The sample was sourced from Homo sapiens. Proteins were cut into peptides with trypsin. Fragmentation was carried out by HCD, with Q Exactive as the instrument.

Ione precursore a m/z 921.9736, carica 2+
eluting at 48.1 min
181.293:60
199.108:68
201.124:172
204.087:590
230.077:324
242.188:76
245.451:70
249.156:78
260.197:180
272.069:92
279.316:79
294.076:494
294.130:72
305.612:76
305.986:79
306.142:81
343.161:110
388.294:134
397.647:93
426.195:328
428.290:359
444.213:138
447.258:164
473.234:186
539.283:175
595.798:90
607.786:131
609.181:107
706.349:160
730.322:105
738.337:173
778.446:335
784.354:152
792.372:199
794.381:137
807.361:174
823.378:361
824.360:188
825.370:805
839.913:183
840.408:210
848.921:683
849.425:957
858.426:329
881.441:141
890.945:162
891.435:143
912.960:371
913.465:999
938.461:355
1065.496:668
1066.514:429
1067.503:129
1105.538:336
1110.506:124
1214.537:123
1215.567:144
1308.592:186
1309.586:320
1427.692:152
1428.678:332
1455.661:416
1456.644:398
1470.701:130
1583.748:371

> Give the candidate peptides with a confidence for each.
SIYGERFPDENFKLK (confident, 99%)

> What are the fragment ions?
{"y2": 260.197, "y3": 388.294, "y6": 778.446, "b2": 201.124, "b6": 706.349, "b9": 1065.496, "b11": 1308.592, "b12": 1455.661, "b13": 1583.748, "b13²⁺": 792.372, "b14²⁺": 848.921, "y2-H2O": 242.188, "b14-H2O²⁺": 839.913, "b14-NH3²⁺": 840.408, "p-H2O²⁺": 912.960, "p-NH3²⁺": 913.465, "b14²⁺ isotope": 849.425}

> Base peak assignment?
m/z 913.465 is due to p-NH3²⁺, that is, the whole peptide after loss of ammonia.